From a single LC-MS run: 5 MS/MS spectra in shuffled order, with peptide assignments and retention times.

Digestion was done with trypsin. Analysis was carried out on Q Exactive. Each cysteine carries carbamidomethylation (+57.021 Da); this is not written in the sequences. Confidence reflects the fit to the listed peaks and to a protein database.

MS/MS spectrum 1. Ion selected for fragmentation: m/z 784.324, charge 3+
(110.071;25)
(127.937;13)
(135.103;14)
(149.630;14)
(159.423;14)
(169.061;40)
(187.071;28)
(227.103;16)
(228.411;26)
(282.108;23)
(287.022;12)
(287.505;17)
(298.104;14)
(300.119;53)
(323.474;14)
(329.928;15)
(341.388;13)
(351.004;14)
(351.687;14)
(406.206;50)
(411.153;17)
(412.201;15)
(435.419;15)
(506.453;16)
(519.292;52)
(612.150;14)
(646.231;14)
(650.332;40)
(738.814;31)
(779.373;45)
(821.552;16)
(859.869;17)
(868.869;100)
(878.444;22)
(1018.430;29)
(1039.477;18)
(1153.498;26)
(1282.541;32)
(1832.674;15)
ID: EGEPSDPYGHEDCVEMLSSGR (99%)
Peak identities: 110.071 is imm H; 169.061 is b2-H2O; 187.071 is b2; 227.103 is internal EP; 282.108 is internal PSD-H2O; 298.104 is b3-H2O; 300.119 is internal PSD; 406.206 is y4; 519.292 is y5; 650.332 is y6; 738.814 is y13²⁺; 779.373 is y7; 859.869 is y15-H2O²⁺; 868.869 is y15²⁺; 878.444 is y8; 1018.430 is y18²⁺; 1153.498 is y10; 1282.541 is y11; 1832.674 is b16
Retention time: 25.2 min

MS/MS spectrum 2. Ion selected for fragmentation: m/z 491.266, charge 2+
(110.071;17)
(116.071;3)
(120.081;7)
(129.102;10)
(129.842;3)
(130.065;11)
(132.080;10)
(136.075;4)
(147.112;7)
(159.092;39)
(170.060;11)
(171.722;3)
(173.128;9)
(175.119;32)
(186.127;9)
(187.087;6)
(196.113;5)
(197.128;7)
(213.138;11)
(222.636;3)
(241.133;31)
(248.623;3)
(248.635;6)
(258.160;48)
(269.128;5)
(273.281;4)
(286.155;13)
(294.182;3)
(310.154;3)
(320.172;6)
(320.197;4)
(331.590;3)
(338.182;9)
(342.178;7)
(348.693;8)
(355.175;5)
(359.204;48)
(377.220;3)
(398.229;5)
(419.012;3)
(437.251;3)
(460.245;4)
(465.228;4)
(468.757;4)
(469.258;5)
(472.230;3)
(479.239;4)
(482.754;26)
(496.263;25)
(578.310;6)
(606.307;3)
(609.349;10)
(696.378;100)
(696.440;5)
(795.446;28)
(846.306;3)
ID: WVSLHPSR (99%)
Peak identities: 110.071 is imm H; 159.092 is imm W; 175.119 is y1; 248.635 is y4²⁺; 258.160 is a2; 286.155 is b2; 320.172 is internal SLH-H2O; 338.182 is internal SLH; 342.178 is y3-NH3; 348.693 is y6²⁺; 355.175 is b3-H2O; 359.204 is y3; 398.229 is y7²⁺; 437.251 is internal VSLH; 479.239 is y4-NH3; 482.754 is prec-NH3²⁺; 496.263 is y4; 609.349 is y5; 696.378 is y6; 795.446 is y7
Retention time: 16.8 min

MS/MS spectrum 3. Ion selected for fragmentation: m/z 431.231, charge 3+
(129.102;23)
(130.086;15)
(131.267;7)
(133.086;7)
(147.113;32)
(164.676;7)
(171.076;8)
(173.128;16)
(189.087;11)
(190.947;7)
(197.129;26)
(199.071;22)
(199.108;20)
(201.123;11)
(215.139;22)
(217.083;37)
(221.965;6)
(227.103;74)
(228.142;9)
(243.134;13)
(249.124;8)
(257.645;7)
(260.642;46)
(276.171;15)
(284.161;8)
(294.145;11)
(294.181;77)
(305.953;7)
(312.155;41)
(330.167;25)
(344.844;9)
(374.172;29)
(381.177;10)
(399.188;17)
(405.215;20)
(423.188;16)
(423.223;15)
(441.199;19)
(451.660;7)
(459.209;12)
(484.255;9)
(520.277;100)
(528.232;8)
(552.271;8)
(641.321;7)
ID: ELSELSLPEFK (99%)
Peak identities: 129.102 is y1-H2O; 130.086 is y1-NH3; 147.113 is y1; 173.128 is internal LS-CO; 189.087 is internal SE-CO; 199.071 is internal SE-H2O; 199.108 is internal PE-CO; 201.123 is internal LS; 215.139 is a2; 217.083 is internal SE; 227.103 is internal PE; 243.134 is b2; 260.642 is y4²⁺; 276.171 is y2-H2O; 294.181 is y2; 312.155 is b3-H2O; 330.167 is b3; 374.172 is internal PEF; 405.215 is y3-H2O; 423.223 is y3; 441.199 is b4-H2O; 459.209 is b4; 520.277 is y4; 641.321 is b6-H2O
Retention time: 37.8 min

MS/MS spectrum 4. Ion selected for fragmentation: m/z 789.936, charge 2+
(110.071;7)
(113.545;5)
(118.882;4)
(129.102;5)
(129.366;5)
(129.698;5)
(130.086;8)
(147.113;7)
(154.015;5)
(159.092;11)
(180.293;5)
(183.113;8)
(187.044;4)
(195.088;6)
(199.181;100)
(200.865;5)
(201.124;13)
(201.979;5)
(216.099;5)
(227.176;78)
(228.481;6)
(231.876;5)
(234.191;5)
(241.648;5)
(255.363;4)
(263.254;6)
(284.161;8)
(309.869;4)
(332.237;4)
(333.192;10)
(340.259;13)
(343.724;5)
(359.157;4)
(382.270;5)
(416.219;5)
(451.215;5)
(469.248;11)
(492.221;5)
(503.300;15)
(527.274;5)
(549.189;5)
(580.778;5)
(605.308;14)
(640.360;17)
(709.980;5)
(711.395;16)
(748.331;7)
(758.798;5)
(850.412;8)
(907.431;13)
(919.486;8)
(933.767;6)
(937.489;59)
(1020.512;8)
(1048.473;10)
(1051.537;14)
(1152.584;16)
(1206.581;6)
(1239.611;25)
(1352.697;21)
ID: LILSTNPEAHGLWK (99%)
Peak identities: 110.071 is imm H; 129.102 is y1-H2O; 130.086 is y1-NH3; 147.113 is y1; 159.092 is imm W; 183.113 is internal LS-H2O; 195.088 is internal HG; 199.181 is a2; 201.124 is internal LS; 216.099 is internal TN; 227.176 is b2; 333.192 is y2; 340.259 is b3; 469.248 is y8²⁺; 492.221 is internal PEAHG; 503.300 is y4; 605.308 is internal PEAHGL; 640.360 is y5; 711.395 is y6; 919.486 is y8-H2O; 937.489 is y8; 1051.537 is y9; 1152.584 is y10; 1239.611 is y11; 1352.697 is y12
Retention time: 31.6 min

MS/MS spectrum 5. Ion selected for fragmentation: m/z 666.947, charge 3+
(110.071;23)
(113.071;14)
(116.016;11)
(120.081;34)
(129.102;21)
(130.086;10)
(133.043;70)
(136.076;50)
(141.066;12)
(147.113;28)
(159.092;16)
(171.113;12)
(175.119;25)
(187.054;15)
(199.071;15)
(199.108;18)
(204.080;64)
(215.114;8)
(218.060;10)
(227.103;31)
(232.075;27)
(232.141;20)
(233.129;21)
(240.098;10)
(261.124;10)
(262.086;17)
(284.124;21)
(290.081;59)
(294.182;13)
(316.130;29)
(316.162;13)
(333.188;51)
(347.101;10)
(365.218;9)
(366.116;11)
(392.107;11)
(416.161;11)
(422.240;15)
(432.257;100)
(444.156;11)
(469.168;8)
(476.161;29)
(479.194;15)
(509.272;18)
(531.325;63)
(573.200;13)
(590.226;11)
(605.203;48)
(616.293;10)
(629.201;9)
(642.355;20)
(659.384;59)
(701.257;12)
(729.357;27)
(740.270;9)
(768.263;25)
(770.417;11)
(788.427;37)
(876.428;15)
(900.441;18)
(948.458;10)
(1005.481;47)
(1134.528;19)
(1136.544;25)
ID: CEWEYPEGCEQVVTGR (99%)
Peak identities: 133.043 is a1; 136.076 is imm Y; 159.092 is imm W; 175.119 is y1; 199.108 is internal PE-CO; 215.114 is y2-NH3; 218.060 is internal GC; 227.103 is internal PE; 232.141 is y2; 233.129 is internal YP-CO; 261.124 is internal YP; 262.086 is a2; 284.124 is internal PEG; 290.081 is b2; 316.130 is internal EW; 316.162 is y3-NH3; 333.188 is y3; 347.101 is internal EGC; 432.257 is y4; 444.156 is internal PEGC; 476.161 is b3; 479.194 is internal WEY; 531.325 is y5; 573.200 is internal PEGCE; 605.203 is b4; 616.293 is y11²⁺; 642.355 is y6-NH3; 659.384 is y6; 701.257 is internal PEGCEQ; 740.270 is a5; 768.263 is b5; 770.417 is y7-H2O; 788.427 is y7; 948.458 is y8; 1005.481 is y9; 1134.528 is y10
Retention time: 27.3 min